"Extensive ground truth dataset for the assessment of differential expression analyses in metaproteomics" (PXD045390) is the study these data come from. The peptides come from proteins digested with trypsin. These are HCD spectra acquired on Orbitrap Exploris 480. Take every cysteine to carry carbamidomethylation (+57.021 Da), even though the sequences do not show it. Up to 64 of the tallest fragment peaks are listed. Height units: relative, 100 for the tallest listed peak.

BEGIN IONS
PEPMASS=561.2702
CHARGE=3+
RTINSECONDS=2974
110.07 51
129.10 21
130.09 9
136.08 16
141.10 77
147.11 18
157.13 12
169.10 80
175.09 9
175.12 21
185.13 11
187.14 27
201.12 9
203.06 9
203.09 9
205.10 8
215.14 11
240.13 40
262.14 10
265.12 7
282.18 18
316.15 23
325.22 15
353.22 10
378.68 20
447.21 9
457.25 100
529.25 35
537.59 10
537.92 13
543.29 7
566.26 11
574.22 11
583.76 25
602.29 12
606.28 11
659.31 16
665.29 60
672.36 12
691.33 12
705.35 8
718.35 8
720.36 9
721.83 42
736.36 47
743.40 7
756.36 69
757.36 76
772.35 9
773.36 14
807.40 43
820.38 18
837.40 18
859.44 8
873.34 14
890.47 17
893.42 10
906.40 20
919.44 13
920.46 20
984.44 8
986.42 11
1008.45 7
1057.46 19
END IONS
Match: APALYSADHPSDPANR, tentative, 50% or APAIYSADHPSDPANR, tentative, 50%
The sequence fits with Ile and with Leu.
Neutral mass: 1680.789 Da
Ions assigned, taking the likeliest candidate: {"110.07": "imm. H", "136.08": "imm. Y", "141.10": "a2+", "157.13": "internal AL-CO", "169.10": "b2+", "175.12": "y1+", "185.13": "internal AL", "203.06": "internal SD", "240.13": "b3+", "282.18": "internal PAL", "325.22": "a4+", "353.22": "b4+", "378.68": "y7++", "447.21": "y8++", "457.25": "y4+", "537.59": "y15+++", "537.92": "y15+++ isotope", "583.76": "y11++", "659.31": "y6+", "665.29": "y12++", "721.83": "y13++", "756.36": "y7+", "757.36": "y14++", "893.42": "y8+", "1008.45": "y9+"}
Probably mixed in: AMVDVESGSAR (2+), giving b2+ 203.09, y6+ 606.28, y7+ 705.35, y8+ 820.38, y9+ 919.44